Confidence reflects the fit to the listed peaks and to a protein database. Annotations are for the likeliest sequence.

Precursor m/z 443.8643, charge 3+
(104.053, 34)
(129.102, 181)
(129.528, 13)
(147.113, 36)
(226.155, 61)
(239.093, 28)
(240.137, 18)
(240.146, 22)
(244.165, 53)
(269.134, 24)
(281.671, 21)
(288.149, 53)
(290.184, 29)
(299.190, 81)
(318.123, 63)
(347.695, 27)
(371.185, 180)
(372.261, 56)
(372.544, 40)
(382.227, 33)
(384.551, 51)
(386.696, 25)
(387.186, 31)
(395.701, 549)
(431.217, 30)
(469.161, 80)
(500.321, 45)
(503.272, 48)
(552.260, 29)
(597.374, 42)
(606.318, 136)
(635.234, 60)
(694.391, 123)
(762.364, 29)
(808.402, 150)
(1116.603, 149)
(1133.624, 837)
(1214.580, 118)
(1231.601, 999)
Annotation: 147.113: y1 +K | 244.165: y2 +P | 372.261: y3 +K | 500.321: y4 +Q | 597.374: y5 +P | 299.190: y5^2 | 431.217: y7^2 +PS(+79.97) | 288.149: b2 +MR | 469.161: b3 +T(+79.97) | 129.102: y1-H2O | 226.155: y2-H2O | 382.227: y7-H3PO4^2 | 371.185: b3-H3PO4 | 635.234: b5-H3PO4 | 318.123: b5-H3PO4^2 | 104.053: imm M
Match: MRT(+79.97)PS(+79.97)PQKPK
Estimated probability: 0.99
Formula: C50H90N16O20P2S | Theoretical neutral mass: 1328.5713 Da | Precursor error: -0.2 ppm | Matched intensity: 24% | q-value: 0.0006 | Source protein: Cilia- and flagella-associated protein 126 (A0A913Y148) | Location: 100-109

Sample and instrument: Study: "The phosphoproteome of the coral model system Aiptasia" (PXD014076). The sample was prepared from Exaiptasia diaphana. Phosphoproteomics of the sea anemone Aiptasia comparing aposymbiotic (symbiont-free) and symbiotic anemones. The peptides result from digestion with trypsin. Multiply charged fragments may be listed at their singly charged m/z, since the data were charge-deconvoluted.